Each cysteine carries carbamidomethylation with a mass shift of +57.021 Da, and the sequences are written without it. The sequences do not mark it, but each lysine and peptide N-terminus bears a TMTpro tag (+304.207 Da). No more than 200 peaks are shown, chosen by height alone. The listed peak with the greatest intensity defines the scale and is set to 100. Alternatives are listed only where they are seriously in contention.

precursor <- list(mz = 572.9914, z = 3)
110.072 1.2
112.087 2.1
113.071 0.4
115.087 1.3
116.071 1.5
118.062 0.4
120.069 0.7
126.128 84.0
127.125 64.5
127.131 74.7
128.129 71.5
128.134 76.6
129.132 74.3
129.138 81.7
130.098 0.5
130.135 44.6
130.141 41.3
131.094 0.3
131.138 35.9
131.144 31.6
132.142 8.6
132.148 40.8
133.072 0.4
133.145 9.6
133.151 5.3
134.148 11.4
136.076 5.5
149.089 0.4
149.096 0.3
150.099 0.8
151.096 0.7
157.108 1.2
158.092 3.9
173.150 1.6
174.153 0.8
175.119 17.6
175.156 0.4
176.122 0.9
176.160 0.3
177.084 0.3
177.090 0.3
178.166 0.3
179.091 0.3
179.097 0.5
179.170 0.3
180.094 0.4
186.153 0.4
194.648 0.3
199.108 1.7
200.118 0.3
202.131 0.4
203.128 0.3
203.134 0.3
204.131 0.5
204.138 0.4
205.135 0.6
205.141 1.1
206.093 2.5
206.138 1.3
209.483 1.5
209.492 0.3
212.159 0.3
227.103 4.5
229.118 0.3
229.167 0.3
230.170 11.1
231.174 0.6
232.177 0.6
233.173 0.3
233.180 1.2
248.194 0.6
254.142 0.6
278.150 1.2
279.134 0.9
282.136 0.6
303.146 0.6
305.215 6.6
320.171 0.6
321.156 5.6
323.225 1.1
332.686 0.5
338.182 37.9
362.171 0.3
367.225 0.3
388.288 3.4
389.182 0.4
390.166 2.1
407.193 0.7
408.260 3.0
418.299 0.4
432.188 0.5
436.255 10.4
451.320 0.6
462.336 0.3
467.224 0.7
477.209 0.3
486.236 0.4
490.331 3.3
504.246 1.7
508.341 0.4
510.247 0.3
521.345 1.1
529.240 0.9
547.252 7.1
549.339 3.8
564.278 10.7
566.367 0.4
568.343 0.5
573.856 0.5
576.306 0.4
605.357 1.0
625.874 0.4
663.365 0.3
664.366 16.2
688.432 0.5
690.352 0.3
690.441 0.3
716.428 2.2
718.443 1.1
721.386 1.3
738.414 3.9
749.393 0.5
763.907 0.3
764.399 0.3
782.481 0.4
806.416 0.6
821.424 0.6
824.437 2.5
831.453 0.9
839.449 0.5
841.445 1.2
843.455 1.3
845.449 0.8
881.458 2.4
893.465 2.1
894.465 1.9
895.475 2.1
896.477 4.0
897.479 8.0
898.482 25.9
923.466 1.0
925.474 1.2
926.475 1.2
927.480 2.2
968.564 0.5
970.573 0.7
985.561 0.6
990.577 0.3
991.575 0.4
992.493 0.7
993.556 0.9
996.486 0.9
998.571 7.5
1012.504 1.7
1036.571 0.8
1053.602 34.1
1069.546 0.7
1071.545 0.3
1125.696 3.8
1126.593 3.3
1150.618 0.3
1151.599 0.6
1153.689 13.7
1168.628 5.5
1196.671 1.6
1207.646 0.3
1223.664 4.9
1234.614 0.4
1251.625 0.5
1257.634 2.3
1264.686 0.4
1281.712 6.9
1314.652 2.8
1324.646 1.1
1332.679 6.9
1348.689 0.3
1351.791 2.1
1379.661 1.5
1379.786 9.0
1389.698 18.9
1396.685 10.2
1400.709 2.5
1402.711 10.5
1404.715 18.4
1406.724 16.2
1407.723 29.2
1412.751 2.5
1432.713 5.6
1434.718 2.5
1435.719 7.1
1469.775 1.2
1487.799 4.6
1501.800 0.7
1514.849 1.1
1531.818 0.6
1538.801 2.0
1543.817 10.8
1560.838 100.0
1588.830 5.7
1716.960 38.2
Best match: MIDGKPEYR [high]
Mods: only the fixed ones
Formula: C64[13C]14H127N15[15N]4O21S
Error: -0.1 ppm
Share of listed intensity explained: 70%
Neutral mass: 1715.952 Da
Order not shown by the fragments: none
Annotated peaks: y1 = 175.119; y2 = 338.182; y3 = 467.224; y4 = 564.278; y6 = 1053.602; y7 = 1168.628; y8 = 1281.712; b1 = 436.255; b2 = 549.339; b3 = 664.366; b4 = 721.386; b5 = 1153.689; b6++ = 625.874; b7 = 1379.786; y1-H2O = 157.108; y1-NH3 = 158.092; y2-H2O = 320.171; y2-NH3 = 321.156; y4-NH3 = 547.252; y6-NH3 = 1036.571; y7-H2O = 1150.618; y7-NH3 = 1151.599; y7-NH3++ = 576.306; y8-NH3 = 1264.686; b5-H2O++ = 568.343; a1 = 408.260; a2 = 521.345; a5 = 1125.696; a7 = 1351.791; precursor = 1716.960; int(PEY) = 390.166; int(DGK) = 605.357; int(GKPE) = 716.428; int(IDGK) = 718.443; Imm-R-NH3 = 112.087; Imm-Y = 136.076; whole tag = 305.215; tag reporter = 126.128; tag reporter = 127.125; tag reporter = 127.131; tag reporter = 128.129; tag reporter = 128.134; tag reporter = 129.132; tag reporter = 129.138; tag reporter = 130.135; tag reporter = 130.141; tag reporter = 131.138; tag reporter = 131.144; tag reporter = 132.142; tag reporter = 132.148; tag reporter = 133.145; tag reporter = 133.151; tag reporter = 134.148; y1 iso1 = 176.122

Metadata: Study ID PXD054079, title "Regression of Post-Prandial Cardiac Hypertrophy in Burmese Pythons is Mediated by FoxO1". The sample is from Python bivittatus. Sample conditions: material: heart ventricle tissue; mixed: pooled feeding timepoints (TMT multiplex). Cleavage enzyme: trypsin. Tandem mass spectra were obtained on Q Exactive HF-X. Fragments with a clear isotope pattern were recalculated as singly charged ions.